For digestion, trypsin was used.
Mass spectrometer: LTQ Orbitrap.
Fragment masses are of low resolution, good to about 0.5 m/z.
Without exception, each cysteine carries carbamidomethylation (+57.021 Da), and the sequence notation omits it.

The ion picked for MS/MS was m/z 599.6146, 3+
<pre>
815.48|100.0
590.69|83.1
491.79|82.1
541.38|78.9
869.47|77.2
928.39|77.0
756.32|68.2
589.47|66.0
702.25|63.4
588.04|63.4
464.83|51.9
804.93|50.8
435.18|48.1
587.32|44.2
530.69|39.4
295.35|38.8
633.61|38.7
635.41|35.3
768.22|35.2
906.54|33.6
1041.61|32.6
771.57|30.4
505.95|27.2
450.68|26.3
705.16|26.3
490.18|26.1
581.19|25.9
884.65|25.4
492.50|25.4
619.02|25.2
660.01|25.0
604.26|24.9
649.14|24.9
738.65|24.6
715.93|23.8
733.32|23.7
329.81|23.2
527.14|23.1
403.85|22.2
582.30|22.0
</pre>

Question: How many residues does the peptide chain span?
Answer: Number of residues: 15.

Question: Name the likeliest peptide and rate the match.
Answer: DKEDDVLLLS[Phospho]PTESR
Probability: 99%
Runners-up: none close

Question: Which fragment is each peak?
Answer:
- y5++, 295.35
- y6-H3PO4++, 329.81
- y7++, 435.18
- b8++, 464.83
- y8++, 491.79
- y5, 589.47
- b11-H3PO4++, 604.26
- b6, 702.25
- y6, 756.32
- b13++, 768.22
- b7, 815.48
- y7, 869.47
- y8-H3PO4, 884.65
- b8, 928.39
- b9, 1041.61

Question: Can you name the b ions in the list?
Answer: b6, b7, b8, b9 and b13.